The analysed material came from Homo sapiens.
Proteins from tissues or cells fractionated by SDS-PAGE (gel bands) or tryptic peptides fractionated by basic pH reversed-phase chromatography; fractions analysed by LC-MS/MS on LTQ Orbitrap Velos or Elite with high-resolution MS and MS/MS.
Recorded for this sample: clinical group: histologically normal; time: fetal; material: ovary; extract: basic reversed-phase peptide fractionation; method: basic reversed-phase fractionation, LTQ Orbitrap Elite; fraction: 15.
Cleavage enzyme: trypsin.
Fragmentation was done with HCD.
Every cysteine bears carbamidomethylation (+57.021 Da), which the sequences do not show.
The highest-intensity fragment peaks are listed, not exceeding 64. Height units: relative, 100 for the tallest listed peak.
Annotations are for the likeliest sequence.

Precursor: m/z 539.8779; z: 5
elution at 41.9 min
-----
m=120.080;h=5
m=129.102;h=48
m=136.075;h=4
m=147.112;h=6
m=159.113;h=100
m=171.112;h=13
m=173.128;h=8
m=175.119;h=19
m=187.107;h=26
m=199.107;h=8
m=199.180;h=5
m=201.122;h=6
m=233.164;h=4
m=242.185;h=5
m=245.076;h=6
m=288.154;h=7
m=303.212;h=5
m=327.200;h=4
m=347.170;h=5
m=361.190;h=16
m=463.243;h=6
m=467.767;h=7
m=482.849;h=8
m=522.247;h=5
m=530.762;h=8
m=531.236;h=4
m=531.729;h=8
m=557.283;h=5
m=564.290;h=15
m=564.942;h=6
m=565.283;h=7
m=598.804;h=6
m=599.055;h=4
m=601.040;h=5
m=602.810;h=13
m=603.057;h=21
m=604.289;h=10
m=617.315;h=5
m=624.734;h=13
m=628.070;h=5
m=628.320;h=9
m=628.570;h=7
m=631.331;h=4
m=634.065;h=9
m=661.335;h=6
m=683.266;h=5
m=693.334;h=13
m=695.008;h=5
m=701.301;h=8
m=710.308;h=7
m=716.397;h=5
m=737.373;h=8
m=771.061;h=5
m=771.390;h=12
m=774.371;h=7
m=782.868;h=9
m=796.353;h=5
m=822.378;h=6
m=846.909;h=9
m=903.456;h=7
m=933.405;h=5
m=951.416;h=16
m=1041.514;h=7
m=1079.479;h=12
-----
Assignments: [(175.119, "y1 +R"), (303.212, "y2 +K"), (463.243, "y3 +C"), (564.290, "y4 +T"), (693.334, "y5 +E"), (347.170, "y5++"), (822.378, "y6 +E"), (951.416, "y7 +E"), (1079.479, "y8 +Q"), (604.289, "y9++ +K"), (782.868, "y12++ +DEI"), (522.247, "y12+++"), (846.909, "y13++ +K"), (564.942, "y13+++"), (903.456, "y14++ +L"), (1041.514, "y16++ +EF"), (737.373, "y17+++ +K"), (771.061, "y18+++ +T"), (187.107, "b2 +SV"), (288.154, "b3 +T"), (933.405, "y7-H2O"), (531.236, "y8-H2O++"), (531.729, "y8-NH3++"), (159.113, "a2"), (171.112, "internal TP-CO"), (173.128, "internal VT-CO"), (199.107, "internal TP"), (201.122, "internal VT"), (242.185, "internal LK"), (245.076, "internal DE"), (327.200, "internal PTK"), (716.397, "internal PTKEFL"), (120.080, "imm. F"), (771.390, "y18+++ isotope")]
Peptide matches: {"SVTPTKEFLKDEIKQEEETCKR": 0.99}
Elemental formula: C115H191N31O41S
Theoretical neutral mass: 2694.3534 Da
Matched intensity: 59%
Backbone bonds with an ion: 17 of 21
Species: Homo sapiens
Precursor neutral mass: 2694.353 Da
Order not fixed by the main ion series: S1-V2, E7-F8, D11-I13